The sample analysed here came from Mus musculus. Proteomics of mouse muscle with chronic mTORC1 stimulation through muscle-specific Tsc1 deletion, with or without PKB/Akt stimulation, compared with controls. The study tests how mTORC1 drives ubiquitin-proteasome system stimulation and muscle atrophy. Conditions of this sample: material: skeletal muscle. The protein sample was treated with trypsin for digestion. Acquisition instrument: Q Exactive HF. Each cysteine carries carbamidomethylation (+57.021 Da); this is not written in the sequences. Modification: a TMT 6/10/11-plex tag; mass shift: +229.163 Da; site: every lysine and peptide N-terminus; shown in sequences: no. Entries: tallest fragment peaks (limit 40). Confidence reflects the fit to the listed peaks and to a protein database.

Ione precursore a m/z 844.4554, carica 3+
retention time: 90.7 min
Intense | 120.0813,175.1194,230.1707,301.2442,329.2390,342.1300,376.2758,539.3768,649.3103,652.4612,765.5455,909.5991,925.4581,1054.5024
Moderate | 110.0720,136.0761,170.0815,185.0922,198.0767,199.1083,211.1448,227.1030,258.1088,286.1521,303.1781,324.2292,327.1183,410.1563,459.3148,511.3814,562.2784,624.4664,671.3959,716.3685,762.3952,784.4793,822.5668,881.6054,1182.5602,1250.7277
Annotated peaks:
mz,ion
175.1194,y1
303.1781,y2
562.2784,y4
649.3103,y5
762.3952,y6
925.4581,y7
1054.5024,y8
1182.5602,y9
329.2390,b1
539.3768,b3
652.4612,b4
765.5455,b5
822.5668,b6
909.5991,b7
1250.7277,b10
286.1521,y2-NH3
301.2442,a1
511.3814,a3
624.4664,a4
881.6054,a7
185.0922,int. SP
199.1083,int. PE-CO
211.1448,int. PL
227.1030,int. PE
258.1088,int. QE
324.2292,int. PLI
342.1300,int. PED
136.0761,Imm-Y
230.1707,whole tag
Proposed peptides:
* VPLILGSPEDVQEYLSCVQR (0.99)
Mods: only the fixed ones | Chemical formula: C109[13C]4H184N27[15N]O35S | Calculated monoisotopic mass: 2530.3304 Da | Precursor error: +5.5 ppm | Bond coverage: 15 of 19 | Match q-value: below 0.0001 | Protein match: Fructose-1,6-bisphosphatase isozyme 2 (Fbp2, P70695) | Position in protein: 315-334 | Observed mass: 2530.344 Da | Residues the ladder does not order: P2-L3, P8-D10, C17-V18